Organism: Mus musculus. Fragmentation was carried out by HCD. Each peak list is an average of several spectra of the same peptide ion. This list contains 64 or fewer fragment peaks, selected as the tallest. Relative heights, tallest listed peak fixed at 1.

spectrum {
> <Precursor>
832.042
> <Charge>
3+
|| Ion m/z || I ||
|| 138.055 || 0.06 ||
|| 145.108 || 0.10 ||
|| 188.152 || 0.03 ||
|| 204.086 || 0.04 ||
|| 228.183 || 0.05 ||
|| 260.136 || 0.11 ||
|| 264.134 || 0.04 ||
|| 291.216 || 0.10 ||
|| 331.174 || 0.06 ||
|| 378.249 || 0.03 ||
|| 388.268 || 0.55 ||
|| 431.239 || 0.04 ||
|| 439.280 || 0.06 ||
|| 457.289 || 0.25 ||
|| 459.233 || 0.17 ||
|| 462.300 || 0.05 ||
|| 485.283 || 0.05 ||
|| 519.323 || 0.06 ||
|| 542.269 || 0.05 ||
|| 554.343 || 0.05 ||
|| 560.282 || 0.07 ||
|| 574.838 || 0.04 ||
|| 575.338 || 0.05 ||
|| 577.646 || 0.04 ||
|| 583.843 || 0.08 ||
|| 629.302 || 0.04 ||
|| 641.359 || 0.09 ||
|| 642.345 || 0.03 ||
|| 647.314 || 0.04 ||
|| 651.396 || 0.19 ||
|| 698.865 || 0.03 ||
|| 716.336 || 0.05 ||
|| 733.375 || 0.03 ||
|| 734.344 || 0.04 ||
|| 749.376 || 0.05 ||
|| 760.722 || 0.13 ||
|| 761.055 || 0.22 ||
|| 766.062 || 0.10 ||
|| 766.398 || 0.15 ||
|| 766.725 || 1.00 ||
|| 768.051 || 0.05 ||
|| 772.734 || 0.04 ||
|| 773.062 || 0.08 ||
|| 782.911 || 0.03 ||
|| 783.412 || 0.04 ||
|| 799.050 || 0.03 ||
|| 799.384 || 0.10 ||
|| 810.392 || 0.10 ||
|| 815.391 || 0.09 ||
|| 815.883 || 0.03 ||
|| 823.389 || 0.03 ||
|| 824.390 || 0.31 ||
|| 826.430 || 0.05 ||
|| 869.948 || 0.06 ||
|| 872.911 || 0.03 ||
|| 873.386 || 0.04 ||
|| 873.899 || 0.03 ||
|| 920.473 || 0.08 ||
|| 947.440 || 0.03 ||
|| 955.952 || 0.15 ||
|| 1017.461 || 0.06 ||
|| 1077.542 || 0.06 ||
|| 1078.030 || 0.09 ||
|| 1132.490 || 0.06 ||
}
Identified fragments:
ion	m/z
y1	291.216
y2	388.268
y5	749.376
b1	260.136
b2	331.174
b3	459.233
b4	560.282
b5	647.314
b6	734.344
b13++	873.386
y3-H3PO4	457.289
y4-H3PO4	554.343
y5-H3PO4	651.396
y6-H3PO4++	462.300
y7-H3PO4++	519.323
y8-H3PO4++	583.843
y9-H3PO4++	641.359
y10-H3PO4++	698.865
b4-H2O	542.269
b5-H2O	629.302
b6-H2O	716.336
b9-H3PO4	1017.461
b10-H3PO4	1132.490
b13-H3PO4++	824.390
b14-H3PO4++	872.911
a3	431.239
p-H3PO4+++	799.384
intact tag	145.108
b13++ M+1	873.899
Proposed peptides: {"[+144.1021]-DAQTSSVS[+79.9663]DDENK[+144.1021]PPS[+79.9663]PK[+144.1021]": "75%", "[+144.1021]-DAQTSS[+79.9663]VSDDENK[+144.1021]PPS[+79.9663]PK[+144.1021]": "20%"}
Protein: Scm-like with four MBT domains protein 1 (Sfmbt1, Q9JMD1); Protein positions: 757-774